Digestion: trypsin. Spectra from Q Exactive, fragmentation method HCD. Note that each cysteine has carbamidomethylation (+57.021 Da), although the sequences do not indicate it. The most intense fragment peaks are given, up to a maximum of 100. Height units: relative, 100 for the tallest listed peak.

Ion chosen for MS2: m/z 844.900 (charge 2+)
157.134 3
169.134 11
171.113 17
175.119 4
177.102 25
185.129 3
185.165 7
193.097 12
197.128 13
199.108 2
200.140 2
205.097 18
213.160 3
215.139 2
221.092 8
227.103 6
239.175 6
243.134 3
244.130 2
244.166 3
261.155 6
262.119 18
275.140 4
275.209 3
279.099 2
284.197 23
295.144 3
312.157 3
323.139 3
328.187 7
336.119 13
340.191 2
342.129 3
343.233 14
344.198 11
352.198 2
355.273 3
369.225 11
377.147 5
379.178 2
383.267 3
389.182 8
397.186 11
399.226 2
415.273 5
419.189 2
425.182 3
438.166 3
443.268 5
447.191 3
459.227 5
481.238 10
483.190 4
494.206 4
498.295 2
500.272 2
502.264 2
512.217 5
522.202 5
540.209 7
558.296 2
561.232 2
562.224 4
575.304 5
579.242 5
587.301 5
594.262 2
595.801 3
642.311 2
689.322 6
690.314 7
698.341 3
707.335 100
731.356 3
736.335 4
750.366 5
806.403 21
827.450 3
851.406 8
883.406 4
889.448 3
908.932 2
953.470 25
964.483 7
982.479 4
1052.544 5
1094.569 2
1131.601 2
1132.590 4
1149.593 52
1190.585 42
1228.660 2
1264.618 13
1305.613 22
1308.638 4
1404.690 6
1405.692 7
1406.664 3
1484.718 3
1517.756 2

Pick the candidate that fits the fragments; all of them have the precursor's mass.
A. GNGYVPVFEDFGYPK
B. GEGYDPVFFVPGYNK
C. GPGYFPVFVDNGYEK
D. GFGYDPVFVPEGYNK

Answer: D
Counting the matched b and y ions gives 2 for A, 2 for B, 1 for C and 17 for D.

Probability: 0.99
What each peak is:
| m/z | ion |
|---|---|
| 707.335 | y6 |
| 1149.593 | y10 |
| 953.470 | y8 |
| 177.102 | a2 |
| 806.403 | y7 |
| 262.119 | b3 |
| 205.097 | b2 |
| 197.128 | int PV |
| 336.119 | int GYD |
| 1264.618 | y11 |
| 193.097 | int GY-CO |
| 397.186 | a4 |
| 344.198 | int PVF |
| 169.134 | int PV-CO |
| 481.238 | y4 |
| 221.092 | int GY |
| 690.314 | y6-NH3 |
| 540.209 | b5 |
| 227.103 | int PE |
| 689.322 | y6-H2O |
| 261.155 | y2 |
| 1052.544 | y9 |
| 459.227 | int DPVF |
| 522.202 | b5-H2O |
| 443.268 | int PVFV |
| 512.217 | a5 |
| 575.304 | y10++ |
| 483.190 | int FGYD |
| 982.479 | b9 |
| 736.335 | b7 |
| 883.406 | b8 |
| 312.157 | int DPV |
| 1484.718 | y13 |
| 425.182 | b4 |
| 447.191 | int PEGY |
| 561.232 | int PEGYN |
| 199.108 | int PE-CO |
| 244.130 | y2-NH3 |
| 279.099 | int YD |
Probably mixed in: VALVDPELTYSMPPR (2+, m/z 844.44): b2 171.113, y1 175.119, b3 284.197, y3 369.225, b4 383.267, b5 498.295, y5 587.301, y7 851.406, y10 1190.585, y11 1305.613, y12 1404.690